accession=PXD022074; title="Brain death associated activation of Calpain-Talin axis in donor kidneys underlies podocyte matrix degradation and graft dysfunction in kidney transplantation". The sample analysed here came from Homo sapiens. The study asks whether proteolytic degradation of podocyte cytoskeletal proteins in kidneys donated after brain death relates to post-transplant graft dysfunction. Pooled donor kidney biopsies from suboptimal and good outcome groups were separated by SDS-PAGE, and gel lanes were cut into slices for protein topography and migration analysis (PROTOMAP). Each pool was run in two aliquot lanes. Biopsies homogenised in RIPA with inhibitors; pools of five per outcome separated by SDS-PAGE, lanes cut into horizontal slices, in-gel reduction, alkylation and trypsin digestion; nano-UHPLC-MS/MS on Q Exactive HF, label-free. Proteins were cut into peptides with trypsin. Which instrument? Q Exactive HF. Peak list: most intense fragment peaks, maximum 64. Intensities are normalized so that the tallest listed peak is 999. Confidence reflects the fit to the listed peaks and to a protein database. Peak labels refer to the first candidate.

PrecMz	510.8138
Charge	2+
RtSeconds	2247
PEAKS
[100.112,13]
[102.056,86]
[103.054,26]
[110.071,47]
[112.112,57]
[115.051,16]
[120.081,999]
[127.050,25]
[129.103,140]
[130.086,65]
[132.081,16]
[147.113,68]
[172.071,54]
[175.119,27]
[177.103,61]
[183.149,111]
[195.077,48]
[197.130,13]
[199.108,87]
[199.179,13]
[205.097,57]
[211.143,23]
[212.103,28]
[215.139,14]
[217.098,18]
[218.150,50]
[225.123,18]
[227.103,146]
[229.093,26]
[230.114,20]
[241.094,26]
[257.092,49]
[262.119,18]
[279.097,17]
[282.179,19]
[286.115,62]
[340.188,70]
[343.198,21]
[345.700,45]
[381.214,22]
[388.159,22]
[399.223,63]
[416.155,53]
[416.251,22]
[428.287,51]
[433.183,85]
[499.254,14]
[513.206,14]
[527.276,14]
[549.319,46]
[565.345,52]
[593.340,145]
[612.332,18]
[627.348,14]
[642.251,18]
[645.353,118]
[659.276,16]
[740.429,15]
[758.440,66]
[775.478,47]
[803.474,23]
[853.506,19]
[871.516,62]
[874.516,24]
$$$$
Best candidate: no peptide assigned
Precursor neutral mass: 1019.613 Da